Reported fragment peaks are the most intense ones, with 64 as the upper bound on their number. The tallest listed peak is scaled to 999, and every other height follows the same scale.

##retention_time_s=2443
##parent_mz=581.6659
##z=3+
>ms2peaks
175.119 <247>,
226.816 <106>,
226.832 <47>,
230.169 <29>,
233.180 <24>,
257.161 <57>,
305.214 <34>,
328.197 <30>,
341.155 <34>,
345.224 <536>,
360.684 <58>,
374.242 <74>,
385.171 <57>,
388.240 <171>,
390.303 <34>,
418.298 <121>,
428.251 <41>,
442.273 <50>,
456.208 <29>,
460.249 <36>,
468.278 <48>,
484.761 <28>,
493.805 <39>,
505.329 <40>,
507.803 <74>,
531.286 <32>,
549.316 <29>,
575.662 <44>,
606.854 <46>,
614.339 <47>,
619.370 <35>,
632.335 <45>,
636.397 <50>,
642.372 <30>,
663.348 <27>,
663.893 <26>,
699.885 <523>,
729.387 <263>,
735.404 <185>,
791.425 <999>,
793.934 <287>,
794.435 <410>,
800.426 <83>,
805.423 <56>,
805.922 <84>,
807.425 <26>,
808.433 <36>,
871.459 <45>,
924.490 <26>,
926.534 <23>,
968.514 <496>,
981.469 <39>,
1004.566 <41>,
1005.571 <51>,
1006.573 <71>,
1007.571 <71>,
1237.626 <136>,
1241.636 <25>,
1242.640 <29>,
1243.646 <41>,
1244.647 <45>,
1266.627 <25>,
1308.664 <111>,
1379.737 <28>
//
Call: [TMTpro]-ISNRPAAPTADAVR
Reliability: 0.99
Lower-ranked matches: none in contention
PTMs: a TMTpro tag on the N-terminus
Mass error: -0.1 ppm
Bond coverage: 13 of 13
Protein: Uncharacterized protein (Bd1161, Q6MNS6)
Location: 166-179
Organism: Bdellovibrio bacteriovorus
Measured neutral mass: 1741.976 Da
Annotation: y1 (175.119), y3 (345.224), y4 (460.249), y5 (531.286), y6 (632.335), y7 (729.387), y8 (800.426), y9 (871.459), y10 (968.514), y10^2 (484.761), y13^2 (663.348), b1 (418.298), b2 (505.329), b3 (619.370), b4^2 (388.240), b7^2 (507.803), b9^2 (606.854), b10^2 (642.372), b11^2 (699.885), b12^2 (735.404), y2-NH3 (257.161), y3-NH3 (328.197), y13-NH3 (1308.664), b5-NH3^2 (428.251), b6-NH3 (926.534), a1 (390.303), precursor-H2O^3 (575.662), PTAD internal (385.171), PTADA internal (456.208), whole tag (305.214)

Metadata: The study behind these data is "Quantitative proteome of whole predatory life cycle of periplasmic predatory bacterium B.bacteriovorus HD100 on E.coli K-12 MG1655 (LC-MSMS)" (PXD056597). The sample is from Bdellovibrio bacteriovorus HD100. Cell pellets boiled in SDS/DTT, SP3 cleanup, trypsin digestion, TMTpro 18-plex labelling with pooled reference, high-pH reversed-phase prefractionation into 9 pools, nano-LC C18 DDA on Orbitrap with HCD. The sample: strain: HD100 and K-12 MG1655; material: cell pellet; genotype: wild type; medium: Ca/HEPES buffer. Protease: trypsin. Run on Orbitrap Fusion Lumos.